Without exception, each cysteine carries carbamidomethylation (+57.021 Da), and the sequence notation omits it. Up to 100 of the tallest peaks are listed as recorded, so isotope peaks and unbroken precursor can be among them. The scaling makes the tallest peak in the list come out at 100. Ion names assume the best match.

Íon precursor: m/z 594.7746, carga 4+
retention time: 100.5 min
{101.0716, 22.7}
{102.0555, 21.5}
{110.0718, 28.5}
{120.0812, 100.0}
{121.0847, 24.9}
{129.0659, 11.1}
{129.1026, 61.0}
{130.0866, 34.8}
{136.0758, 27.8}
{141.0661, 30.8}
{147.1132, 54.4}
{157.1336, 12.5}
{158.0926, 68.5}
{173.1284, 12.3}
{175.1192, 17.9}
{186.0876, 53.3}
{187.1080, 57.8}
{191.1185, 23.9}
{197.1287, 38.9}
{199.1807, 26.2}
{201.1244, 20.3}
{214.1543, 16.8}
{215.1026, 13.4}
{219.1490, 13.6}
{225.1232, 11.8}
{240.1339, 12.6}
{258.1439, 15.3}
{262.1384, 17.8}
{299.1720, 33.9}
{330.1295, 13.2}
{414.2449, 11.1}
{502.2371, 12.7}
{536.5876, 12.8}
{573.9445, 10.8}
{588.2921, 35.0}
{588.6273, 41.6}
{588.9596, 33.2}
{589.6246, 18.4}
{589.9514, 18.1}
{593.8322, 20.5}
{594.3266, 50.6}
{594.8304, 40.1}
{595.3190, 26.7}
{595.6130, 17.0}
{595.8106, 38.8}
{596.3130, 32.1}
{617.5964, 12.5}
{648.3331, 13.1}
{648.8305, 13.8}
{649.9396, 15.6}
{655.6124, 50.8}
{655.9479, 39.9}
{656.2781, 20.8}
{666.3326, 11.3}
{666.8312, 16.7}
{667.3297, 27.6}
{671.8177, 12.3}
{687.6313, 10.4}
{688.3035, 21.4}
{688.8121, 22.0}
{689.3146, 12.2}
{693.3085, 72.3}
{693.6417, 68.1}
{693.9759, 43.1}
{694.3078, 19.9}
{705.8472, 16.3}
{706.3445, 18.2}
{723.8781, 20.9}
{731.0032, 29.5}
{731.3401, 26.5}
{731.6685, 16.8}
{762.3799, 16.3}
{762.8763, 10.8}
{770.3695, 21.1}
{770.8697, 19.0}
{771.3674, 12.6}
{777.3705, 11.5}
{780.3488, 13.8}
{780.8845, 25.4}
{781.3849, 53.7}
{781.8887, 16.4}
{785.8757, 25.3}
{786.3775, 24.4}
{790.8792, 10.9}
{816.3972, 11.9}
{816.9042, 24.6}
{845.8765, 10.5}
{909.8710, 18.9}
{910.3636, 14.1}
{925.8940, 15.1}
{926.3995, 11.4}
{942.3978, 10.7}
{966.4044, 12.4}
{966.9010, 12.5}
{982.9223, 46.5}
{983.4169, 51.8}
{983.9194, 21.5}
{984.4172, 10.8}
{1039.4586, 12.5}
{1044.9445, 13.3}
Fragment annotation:
ion	m/z
y1	147.1132
y2	262.1384
y13(2+)	845.8765
y14(2+)	925.8940
y14(3+)	617.5964
y15(2+)	982.9223
y15(3+)	655.6124
y16(2+)	1039.4586
y16(3+)	693.3085
y17(3+)	731.0032
b2	186.0876
b3	299.1720
y1-H2O	129.1026
y1-NH3	130.0866
b13-H2O(2+)	790.8792
a2	158.0926
immonium Q	101.0716
immonium E	102.0555
y15(3+)+i	655.9479
y15(3+)+2i	656.2781
y16(3+)+i	693.6417
y16(3+)+2i	693.9759
y16(3+)+3i	694.3078
y17(3+)+i	731.3401
y17(3+)+2i	731.6685
y14(2+)+i	926.3995
y15(2+)+i	983.4169
y15(2+)+2i	983.9194
y15(2+)+3i	984.4172
Plausible peptides:
* NAIINCLDEDRQREEEEDK	90%
Modifications: only the fixed ones; Molecular formula: C94H154N30O40S; Mass error: +1.4 ppm; Intensity explained: 38%; Bonds covered: 7 of 18; Protein: MICAL-like protein 1 (MICALL1, Q8N3F8); Location: 796-814; Precursor neutral mass: 2375.069 Da; Order not fixed by the main ion series: N1-A2, L7-E17

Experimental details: The sample under study is from Homo sapiens. Sample conditions: material: cells; extract: HLA class I bound peptides (immunoprecipitation); fraction: SCX fraction 2. Peptides were fragmented with HCD.